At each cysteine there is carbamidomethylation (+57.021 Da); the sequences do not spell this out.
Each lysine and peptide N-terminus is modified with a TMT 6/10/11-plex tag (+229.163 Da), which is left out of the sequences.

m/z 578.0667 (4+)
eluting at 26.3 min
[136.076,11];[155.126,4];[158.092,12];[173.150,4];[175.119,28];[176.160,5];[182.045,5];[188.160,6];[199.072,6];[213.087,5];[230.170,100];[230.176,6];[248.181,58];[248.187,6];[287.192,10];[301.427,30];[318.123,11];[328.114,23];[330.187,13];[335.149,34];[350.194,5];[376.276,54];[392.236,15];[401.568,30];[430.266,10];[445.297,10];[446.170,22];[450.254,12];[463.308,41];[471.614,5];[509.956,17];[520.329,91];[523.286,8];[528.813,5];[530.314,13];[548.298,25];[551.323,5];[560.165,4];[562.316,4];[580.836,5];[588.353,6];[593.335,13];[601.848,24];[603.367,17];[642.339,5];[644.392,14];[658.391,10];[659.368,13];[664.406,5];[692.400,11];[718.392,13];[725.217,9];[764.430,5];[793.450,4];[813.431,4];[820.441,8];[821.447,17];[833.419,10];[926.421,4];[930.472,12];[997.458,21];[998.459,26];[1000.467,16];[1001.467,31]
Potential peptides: {"TRGDKGEIPDDM[+15.9949]GSK": 0.99}
Molecular formula: C88[13C]12H168N23[15N]3O33S; Monoisotopic mass: 2308.2301 Da; Explained intensity: 52%; Backbone bonds with an ion: 9 of 14; Taxon: Mus musculus; Observed mass: 2308.238 Da
Ion assignments:
| m/z | ion |
|---|---|
| 230.170 | cleaved tag |
| 328.114 | internal PDD |
| 330.187 | b4^2 |
| 376.276 | y1 |
| 401.568 | b7^3 |
| 445.297 | y2-H2O |
| 463.308 | y2 |
| 471.614 | b9^3 |
| 509.956 | b10^3 |
| 520.329 | y3 |
| 528.813 | b6-NH3^2 |
| 530.314 | internal GDK |
| 548.298 | b11^3 |
| 593.335 | b7-NH3^2 |
| 601.848 | b7^2 |
| 603.367 | y4-CH4SO |
| 642.339 | b4-NH3 |
| 658.391 | b8^2 |
| 659.368 | b4 |
| 718.392 | y5-CH4SO |
| 764.430 | b10^2 |
| 813.431 | b11-NH3^2 |
| 833.419 | y6-CH4SO |
| 930.472 | y7-CH4SO |

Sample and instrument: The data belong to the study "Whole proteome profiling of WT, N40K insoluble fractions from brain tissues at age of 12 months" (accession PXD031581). The sample originates from Mus musculus. The sample: run type: fraction series; material: hippocampus; time: 12 months of age; extract: RIPA-insoluble fraction (8 M urea, 2% SDS); tmt mix: wild type and N40K transgenic; fraction: 34. Protein cleavage by trypsin. Tandem mass spectra were obtained on Q Exactive HF by means of HCD fragmentation.